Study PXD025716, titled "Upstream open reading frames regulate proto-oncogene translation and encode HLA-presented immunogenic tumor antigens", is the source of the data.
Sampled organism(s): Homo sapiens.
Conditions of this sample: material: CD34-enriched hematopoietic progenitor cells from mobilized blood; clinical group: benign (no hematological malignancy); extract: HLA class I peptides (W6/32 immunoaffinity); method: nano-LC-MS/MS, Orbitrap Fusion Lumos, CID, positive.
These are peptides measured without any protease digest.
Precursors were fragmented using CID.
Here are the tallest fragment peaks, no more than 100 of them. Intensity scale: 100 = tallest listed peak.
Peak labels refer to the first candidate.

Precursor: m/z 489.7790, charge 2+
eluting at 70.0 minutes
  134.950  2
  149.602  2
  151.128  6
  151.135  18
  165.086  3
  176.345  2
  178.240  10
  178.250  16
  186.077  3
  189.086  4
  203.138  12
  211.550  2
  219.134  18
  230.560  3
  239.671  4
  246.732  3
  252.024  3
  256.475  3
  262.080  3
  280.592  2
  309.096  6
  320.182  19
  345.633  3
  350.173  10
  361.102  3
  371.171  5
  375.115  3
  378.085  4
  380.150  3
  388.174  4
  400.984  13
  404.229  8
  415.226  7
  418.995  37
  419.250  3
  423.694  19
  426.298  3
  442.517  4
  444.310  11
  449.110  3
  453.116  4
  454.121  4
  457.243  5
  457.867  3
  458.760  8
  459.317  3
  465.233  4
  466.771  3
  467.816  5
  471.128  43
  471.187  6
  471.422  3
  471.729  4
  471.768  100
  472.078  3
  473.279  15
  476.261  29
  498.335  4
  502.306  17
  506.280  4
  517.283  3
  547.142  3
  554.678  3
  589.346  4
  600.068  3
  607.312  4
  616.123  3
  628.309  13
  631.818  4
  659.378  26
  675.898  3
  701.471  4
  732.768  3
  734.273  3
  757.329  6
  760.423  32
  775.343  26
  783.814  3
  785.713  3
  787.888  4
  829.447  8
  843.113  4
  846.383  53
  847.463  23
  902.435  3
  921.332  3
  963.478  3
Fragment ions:
219.134 y2 +SL
320.182 y3 +T
419.250 y4 +V
506.280 y5 +S
473.279 b4
659.378 b6 +SV
760.423 b7 +T
847.463 b8 +S
829.447 b8-18
Proposed peptides: {"LPYVSVTSL": 0.99}
Theoretical neutral mass: 977.5433 Da
Precursor error: +0.1 ppm
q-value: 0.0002
Precursor neutral mass: 977.543 Da
Residues the ladder does not order: L1-V4
Looks chimeric with: SPWSGLM[Oxidation]AL, charge 2, m/z 489.24; its peaks: y2 203.138, y3 350.173, b3 371.171, y6 607.312, b6 628.309, b7 775.343, b8 846.383